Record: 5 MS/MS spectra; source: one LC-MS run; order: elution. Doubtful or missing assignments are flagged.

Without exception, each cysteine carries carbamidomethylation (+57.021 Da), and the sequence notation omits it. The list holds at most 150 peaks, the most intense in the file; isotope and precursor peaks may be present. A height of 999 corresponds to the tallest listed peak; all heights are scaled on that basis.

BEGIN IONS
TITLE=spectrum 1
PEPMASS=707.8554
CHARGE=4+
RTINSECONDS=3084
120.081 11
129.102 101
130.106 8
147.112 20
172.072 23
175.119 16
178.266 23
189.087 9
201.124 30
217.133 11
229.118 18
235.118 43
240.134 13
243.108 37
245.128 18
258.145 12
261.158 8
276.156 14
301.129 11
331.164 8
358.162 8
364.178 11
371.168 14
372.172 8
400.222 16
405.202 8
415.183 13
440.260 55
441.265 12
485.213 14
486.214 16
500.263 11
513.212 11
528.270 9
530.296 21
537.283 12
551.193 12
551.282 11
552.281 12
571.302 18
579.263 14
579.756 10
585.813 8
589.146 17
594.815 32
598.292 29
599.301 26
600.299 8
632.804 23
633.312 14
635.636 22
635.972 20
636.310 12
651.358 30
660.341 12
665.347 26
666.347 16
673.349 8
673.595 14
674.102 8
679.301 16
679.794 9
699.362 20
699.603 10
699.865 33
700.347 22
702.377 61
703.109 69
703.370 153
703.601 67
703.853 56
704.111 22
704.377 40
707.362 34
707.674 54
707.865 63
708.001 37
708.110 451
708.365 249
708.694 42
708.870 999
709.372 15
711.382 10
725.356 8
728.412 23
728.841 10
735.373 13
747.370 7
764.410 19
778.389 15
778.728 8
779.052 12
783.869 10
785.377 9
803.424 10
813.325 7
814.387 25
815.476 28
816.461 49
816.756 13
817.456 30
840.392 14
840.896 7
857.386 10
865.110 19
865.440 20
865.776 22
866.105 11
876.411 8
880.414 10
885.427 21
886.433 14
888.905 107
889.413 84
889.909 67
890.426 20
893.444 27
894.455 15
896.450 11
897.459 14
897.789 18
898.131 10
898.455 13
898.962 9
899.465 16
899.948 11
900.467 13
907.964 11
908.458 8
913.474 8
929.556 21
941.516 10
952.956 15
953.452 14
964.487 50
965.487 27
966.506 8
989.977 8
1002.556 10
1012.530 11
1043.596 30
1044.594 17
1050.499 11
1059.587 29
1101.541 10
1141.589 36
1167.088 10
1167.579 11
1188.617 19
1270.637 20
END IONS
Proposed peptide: HPFIEWARPPQPSGVDKANEMPAPR isolated at M+1 (prob. 85%); alternatively HPFIEWARPPQ(deam)PSGVDKANEMPAPR (prob. 5%)
Modified residues: none; Theoretical neutral mass: 2826.4024 Da; Precursor neutral mass: 2827.392 Da (M+1 peak); Order taken from the database: F3-I4, A7-D16, P22-P24
Peak assignments for the leading candidate: imm. F (120.081), y1 (175.119), b2 (235.118), b3-H2O (364.178), y4 (440.260), y4+i (441.265), y5 (571.302), y19^3 (673.349), y6 (700.347), precursor-H2O^4 (703.109), y20^3 (735.373), y21^3 (778.389), y21^3+i (778.728), y7 (814.387), y23^3 (865.110), y23^3+i (865.440), y23^3+2i (865.776), y23^3+3i (866.105), y8 (885.427), y8+i (886.433), y24^3 (897.459), y24^3+i (897.789), y24^3+2i (898.131), b16^2 (907.964), b16^2+i (908.458), y21^2 (1167.088)

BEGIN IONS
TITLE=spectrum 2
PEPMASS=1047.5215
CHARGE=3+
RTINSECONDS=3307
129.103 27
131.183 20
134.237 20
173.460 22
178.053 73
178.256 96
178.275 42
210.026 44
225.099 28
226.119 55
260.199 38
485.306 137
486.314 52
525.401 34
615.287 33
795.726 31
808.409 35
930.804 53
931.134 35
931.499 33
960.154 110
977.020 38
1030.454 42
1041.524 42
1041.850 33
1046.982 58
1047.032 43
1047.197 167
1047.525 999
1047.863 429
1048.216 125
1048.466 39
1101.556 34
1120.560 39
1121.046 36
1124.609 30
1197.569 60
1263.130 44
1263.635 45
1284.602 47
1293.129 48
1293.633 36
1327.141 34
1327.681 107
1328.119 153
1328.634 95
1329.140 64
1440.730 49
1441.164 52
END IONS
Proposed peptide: YVSHGATGKGN(deam)DQVRFELTCYSLAPQIK (prob. 75%)
Precursor neutral mass: 3139.543 Da
Peak assignments: y1-H2O (129.103), y2 (260.199), y4 (485.306), y4+i (486.314), b6 (615.287), y25^3 (931.134), y16^2 (977.020), precursor-H2O^3 (1041.524), precursor-H2O^3+i (1041.850), precursor^3 (1047.525), precursor^3+i (1047.863), y19^2 (1120.560), b23-NH3^2 (1284.602), b23^2 (1293.129), b23^2+i (1293.633), y24^2 (1327.681), b26^2 (1441.164)

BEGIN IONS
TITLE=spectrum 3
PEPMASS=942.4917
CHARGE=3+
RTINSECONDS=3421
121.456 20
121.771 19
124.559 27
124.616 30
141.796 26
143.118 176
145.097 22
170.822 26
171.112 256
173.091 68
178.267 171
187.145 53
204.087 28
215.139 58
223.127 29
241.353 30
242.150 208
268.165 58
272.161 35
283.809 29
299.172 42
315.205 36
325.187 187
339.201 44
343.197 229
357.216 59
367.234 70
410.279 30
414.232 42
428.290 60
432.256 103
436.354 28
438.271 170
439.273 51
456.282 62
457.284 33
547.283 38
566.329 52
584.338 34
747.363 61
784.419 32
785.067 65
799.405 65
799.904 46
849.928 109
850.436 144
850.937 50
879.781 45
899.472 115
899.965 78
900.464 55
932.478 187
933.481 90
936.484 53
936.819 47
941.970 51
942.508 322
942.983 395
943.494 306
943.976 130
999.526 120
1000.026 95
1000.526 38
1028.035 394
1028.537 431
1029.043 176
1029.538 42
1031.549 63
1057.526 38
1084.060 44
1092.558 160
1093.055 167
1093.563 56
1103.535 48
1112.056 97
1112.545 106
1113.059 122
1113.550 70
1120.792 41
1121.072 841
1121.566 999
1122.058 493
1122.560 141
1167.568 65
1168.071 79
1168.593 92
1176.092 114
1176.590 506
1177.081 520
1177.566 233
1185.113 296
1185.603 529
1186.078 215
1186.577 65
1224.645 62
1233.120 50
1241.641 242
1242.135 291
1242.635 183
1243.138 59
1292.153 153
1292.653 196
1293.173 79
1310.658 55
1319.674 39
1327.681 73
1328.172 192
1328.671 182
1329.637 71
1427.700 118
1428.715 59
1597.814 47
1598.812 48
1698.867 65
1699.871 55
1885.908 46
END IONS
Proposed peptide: AVATLQGEGLSVTGIVCHVGKAEDREK isolated at M+1 (prob. 99%)
Modified residues: only the fixed ones; Theoretical neutral mass: 2823.4549 Da; Precursor neutral mass: 2824.453 Da (M+1 peak); Order taken from the database: A1-V2, L10-S11, G14-I15, V16-C17, G20-K21, A22-E23, R25-K27
Peak assignments: a2 (143.118), int AT-CO (145.097), b2 (171.112), int AT (173.091), int TL-CO (187.145), int TL (215.139), b3 (242.150), int VAT (272.161), int LQG (299.172), a4 (315.205), b4-H2O (325.187), b4 (343.197), int ATLQ (414.232), a5 (428.290), y3 (432.256), b5-H2O (438.271), b5-H2O+i (439.273), b5 (456.282), b5+i (457.284), y4 (547.283), b6-H2O (566.329), b6 (584.338), y6 (747.363), y14^2 (799.405), y14^2+i (799.904), y15^2 (849.928), y15^2+i (850.436), y15^2+2i (850.937), y16^2 (899.472), y8 (932.478), y8+i (933.481), precursor-NH3^3 (936.484), precursor-NH3^3+i (936.819), y18^2 (999.526), y18^2+i (1000.026), y18^2+2i (1000.526), y19^2 (1028.035), y19^2+i (1028.537), y19^2+2i (1029.043), y19^2+3i (1029.538), y9 (1031.549), y20^2 (1092.558), y20^2+i (1093.055), y20^2+2i (1093.563), y21-H2O^2 (1112.056), y21^2 (1121.072), y21^2+i (1121.566), y21^2+2i (1122.058), y21^2+3i (1122.560), y10 (1168.593), y22-H2O^2 (1176.092), y22-NH3^2 (1176.590), y22-NH3^2+i (1177.081), y23-NH3^2 (1233.120), y23^2 (1241.641), y23^2+i (1242.135), y23^2+2i (1242.635), y23^2+3i (1243.138), y24^2 (1292.153), y24^2+i (1292.653), y25^2 (1327.681), y25^2+i (1328.172), y25^2+2i (1328.671), y12 (1427.700), y12+i (1428.715), y14 (1597.814), y14+i (1598.812), y15 (1698.867), y15+i (1699.871)

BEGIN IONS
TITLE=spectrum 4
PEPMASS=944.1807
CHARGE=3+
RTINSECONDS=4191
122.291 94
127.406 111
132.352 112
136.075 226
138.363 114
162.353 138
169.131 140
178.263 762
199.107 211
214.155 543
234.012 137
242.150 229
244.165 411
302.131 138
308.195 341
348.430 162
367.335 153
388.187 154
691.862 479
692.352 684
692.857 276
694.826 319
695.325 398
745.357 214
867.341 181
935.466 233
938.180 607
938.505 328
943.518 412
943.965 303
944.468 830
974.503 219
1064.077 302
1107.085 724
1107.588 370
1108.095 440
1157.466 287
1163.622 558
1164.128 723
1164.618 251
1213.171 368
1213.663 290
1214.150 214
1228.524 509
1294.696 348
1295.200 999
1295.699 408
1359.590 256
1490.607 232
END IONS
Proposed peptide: QIYVISTVARPVPLEHYLFTGNSPK isolated at M+1 (prob. 60%)
Precursor neutral mass: 2829.520 Da (M+1 peak)
Peak assignments: imm. Y (136.075), a2 (214.155), b2 (242.150), y2 (244.165), b3-NH3 (388.187), precursor-NH3^3 (938.180), y20^2 (1107.085), y20^2+i (1107.588), y20^2+2i (1108.095), y21^2 (1163.622), y21^2+i (1164.128), y22^2 (1213.171), y22^2+i (1213.663), y23^2 (1294.696), y23^2+i (1295.200), y23^2+2i (1295.699)

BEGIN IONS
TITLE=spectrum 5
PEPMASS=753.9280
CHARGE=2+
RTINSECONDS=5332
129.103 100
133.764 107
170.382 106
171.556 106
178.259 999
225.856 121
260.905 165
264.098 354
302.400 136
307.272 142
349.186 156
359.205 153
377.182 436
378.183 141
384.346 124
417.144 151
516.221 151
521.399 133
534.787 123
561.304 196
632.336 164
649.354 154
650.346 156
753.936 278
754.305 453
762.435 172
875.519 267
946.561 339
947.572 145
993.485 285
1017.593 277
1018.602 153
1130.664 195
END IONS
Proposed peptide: (carb)-YGLLAAILGDKTTK (prob. 85%)
Modified residues: carbamylation on the N-terminus; Theoretical neutral mass: 1505.8453 Da; Precursor neutral mass: 1505.841 Da; Order taken from the database: Y1-G2, G9-K14
Peak assignments: y1-H2O (129.103), b2 (264.098), a3 (349.186), b3 (377.182), b3+i (378.183), b5 (561.304), b6 (632.336), y6 (649.354), y7 (762.435), y8 (875.519), y9 (946.561), y9+i (947.572), y10 (1017.593), y10+i (1018.602)

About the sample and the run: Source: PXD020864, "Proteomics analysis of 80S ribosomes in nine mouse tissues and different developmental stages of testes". Source organism: Mus musculus. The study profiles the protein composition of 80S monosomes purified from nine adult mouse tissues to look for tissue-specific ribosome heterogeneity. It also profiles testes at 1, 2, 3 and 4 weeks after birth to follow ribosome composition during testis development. Conditions of this sample: material: kidney; time: adult; extract: 80S ribosome (monosome) proteins. The enzyme used for digestion was trypsin. Which instrument and fragmentation? Orbitrap Fusion Lumos and HCD.